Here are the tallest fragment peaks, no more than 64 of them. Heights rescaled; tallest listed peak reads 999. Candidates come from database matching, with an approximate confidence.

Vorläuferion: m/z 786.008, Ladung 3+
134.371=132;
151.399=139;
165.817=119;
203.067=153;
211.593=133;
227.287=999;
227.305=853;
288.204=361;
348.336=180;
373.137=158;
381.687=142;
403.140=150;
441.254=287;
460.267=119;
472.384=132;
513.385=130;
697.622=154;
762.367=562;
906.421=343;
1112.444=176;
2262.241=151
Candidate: DSTSAPLMVVENGC[Methylthio]GSPC[Methylthio]IDLR (60%)
Observed mass: 2355.002 Da
Interpreted peaks: b2 at 203.067, y2 at 288.204, b4-H2O at 373.137, y6 2+ at 381.687, internal-PLMV at 441.254, y6 at 762.367, y8 at 906.421, y10 at 1112.444

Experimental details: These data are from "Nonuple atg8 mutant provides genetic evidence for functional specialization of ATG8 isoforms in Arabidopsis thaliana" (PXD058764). The sample was obtained from Arabidopsis thaliana. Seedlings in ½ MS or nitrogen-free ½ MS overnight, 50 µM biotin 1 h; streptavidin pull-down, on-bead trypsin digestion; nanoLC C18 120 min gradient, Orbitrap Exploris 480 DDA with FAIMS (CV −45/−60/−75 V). Recorded for this sample: strain: Col-0; material: seedlings, 7-day-old; extract: streptavidin pull-down of biotinylated proteins, on-bead trypsin digest. enzyme=trypsin. The spectra come from Orbitrap Exploris 480, and fragmentation was by HCD.